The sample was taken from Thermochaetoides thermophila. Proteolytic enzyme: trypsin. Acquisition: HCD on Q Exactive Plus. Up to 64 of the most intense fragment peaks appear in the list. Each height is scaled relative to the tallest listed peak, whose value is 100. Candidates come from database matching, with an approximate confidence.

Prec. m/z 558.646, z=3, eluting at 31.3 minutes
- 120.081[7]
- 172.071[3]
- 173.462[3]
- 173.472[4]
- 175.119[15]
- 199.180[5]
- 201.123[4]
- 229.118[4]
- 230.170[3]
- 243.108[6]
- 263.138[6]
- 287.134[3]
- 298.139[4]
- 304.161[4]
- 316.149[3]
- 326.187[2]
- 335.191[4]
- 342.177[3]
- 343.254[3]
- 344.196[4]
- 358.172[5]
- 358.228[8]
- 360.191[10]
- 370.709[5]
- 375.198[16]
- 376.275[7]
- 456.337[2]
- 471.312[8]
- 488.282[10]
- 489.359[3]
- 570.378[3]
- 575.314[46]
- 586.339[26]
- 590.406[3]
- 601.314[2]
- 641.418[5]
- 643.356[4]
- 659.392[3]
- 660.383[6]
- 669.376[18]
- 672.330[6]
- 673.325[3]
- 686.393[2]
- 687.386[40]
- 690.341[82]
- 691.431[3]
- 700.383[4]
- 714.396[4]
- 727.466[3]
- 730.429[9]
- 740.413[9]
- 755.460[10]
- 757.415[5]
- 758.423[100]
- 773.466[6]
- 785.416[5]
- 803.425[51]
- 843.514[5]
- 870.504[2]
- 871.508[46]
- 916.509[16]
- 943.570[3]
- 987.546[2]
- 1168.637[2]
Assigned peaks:
- y1, 175.119
- y2, 304.161
- y3, 375.198
- y4, 488.282
- y5, 575.314
- y6, 690.341
- y7, 803.425
- y8, 916.509
- y9, 987.546
- b1, 358.228
- b2, 471.312
- b3, 586.339
- b4, 687.386
- b5, 758.423
- b6, 871.508
- y2-NH3, 287.134
- y3-NH3, 358.172
- y6-H2O, 672.330
- y7-H2O, 785.416
- b4-H2O, 669.376
- b5-H2O, 740.413
- b9-H2O, 1168.637
- a4, 659.392
- a5, 730.429
- a6, 843.514
- int(SL), 201.123
- int(LD), 229.118
- int(LDS-H2O), 298.139
- int(LDS), 316.149
- whole tag, 230.170
Top hit: (+229.16)-QLDTALLDSLAER (0.99)
Elemental formula: C69[13C]4H125N18[15N]O25
Cleavages seen: 12 of 12
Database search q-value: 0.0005
Measured neutral mass: 1672.916 Da
Order not shown by the fragments: none